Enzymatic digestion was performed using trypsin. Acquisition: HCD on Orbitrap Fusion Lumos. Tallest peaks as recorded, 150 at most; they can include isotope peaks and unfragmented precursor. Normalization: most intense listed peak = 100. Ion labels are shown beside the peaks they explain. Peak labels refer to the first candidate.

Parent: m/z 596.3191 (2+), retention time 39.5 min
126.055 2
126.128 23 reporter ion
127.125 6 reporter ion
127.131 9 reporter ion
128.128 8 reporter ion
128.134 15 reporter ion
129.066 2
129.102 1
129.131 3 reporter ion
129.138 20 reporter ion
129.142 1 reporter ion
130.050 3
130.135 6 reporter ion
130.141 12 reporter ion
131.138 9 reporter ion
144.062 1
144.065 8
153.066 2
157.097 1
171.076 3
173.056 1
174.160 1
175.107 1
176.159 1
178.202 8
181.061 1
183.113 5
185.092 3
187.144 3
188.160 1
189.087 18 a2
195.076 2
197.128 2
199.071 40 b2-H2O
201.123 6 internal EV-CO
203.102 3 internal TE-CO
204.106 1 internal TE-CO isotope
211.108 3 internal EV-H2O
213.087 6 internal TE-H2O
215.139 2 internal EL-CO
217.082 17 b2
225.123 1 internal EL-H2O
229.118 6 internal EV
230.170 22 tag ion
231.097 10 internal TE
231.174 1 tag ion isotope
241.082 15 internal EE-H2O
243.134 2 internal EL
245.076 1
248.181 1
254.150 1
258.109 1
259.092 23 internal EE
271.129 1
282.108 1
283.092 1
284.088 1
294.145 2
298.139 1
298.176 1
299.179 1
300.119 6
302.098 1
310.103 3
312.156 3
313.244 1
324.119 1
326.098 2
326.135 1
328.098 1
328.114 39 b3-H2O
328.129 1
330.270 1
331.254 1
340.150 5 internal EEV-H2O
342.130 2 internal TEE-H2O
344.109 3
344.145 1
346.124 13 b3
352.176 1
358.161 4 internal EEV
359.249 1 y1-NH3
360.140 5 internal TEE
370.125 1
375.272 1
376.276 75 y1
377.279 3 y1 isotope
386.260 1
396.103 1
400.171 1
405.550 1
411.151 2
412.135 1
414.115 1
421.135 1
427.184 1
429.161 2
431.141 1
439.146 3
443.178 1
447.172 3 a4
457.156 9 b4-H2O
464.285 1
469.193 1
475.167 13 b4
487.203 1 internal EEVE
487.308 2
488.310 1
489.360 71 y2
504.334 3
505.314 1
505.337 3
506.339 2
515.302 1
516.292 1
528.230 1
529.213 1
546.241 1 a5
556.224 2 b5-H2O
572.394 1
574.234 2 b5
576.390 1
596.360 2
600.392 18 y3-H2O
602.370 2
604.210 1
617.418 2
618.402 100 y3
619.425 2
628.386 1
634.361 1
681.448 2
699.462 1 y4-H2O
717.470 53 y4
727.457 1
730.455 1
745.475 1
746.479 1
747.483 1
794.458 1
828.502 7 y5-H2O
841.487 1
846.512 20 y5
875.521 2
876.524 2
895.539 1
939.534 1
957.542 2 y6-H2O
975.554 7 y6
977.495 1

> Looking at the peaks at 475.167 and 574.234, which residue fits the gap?
Delta = 99.067; match: valine (V) (residue mass 99.068).

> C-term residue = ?
K = lysine.

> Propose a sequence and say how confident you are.
DTEEVELK(tmt)
Chance of being right: 0.99

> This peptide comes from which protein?
Translocation protein SEC63 homolog (Sec63, Q8VHE0), residues 675 to 682.